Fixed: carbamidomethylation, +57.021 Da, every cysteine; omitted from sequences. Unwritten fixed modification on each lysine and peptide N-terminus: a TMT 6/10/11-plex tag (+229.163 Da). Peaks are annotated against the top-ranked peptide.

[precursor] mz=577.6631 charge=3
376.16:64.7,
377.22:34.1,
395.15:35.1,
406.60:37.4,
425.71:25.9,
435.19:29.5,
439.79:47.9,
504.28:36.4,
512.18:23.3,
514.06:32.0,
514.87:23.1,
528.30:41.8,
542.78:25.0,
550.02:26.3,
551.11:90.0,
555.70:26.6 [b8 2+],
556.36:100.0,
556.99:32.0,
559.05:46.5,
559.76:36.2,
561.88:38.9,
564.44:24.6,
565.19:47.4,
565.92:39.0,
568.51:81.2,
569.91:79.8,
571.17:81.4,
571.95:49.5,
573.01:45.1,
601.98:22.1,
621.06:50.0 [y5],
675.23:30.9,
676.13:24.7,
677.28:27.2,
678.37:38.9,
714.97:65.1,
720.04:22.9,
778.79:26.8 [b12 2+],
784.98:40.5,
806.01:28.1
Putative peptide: ELNEPIQGPLVHR [good, 95%]
Explained intensity: 6%
Cleavages seen: 2 of 12
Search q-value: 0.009
Protein's organism: Mus musculus
Order not fixed by the main ion series: E1-G8, P9-H12

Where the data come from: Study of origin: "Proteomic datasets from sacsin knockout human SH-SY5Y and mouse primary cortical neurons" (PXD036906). Taxonomy: Mus musculus. The peptides come from proteins digested with trypsin. The technique used to fragment the peptides was CID. Fragment tolerance: 0.5 m/z.